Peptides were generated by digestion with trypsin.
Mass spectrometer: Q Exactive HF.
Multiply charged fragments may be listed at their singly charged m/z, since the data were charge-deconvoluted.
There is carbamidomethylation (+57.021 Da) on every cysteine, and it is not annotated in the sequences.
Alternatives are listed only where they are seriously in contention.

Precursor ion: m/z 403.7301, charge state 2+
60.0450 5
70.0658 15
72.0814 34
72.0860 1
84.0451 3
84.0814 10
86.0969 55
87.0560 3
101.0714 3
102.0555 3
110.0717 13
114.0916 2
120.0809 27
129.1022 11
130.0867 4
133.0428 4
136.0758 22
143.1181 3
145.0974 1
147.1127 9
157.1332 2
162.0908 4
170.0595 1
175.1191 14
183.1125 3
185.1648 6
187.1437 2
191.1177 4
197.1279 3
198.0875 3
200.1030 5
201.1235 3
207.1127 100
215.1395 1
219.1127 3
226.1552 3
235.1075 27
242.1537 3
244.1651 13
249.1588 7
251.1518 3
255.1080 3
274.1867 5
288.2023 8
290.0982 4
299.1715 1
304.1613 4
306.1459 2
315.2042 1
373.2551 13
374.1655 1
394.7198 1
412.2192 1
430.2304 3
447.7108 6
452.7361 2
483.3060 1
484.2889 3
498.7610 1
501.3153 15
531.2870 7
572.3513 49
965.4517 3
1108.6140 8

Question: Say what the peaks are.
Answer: 207.1127 = a2, 572.3513 = y5, 72.0814 = imm. V, 120.0809 = imm. F, 235.1075 = b2, 501.3153 = y4, 175.1191 = y1, 373.2551 = y3, 274.1867 = y2, 200.1030 = internal AQ, 60.0450 = a1, 191.1177 = internal FA-28, 219.1127 = internal FA, 84.0451 = imm. Q-17, 101.0714 = imm. Q, 484.2889 = y4-17, 306.1459 = b3, 394.7198 = precursor-18^2, 299.1715 = internal AQV, 483.3060 = y4-18

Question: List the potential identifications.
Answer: SFAQVVR, strong

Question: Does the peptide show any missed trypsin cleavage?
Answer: Count: 0.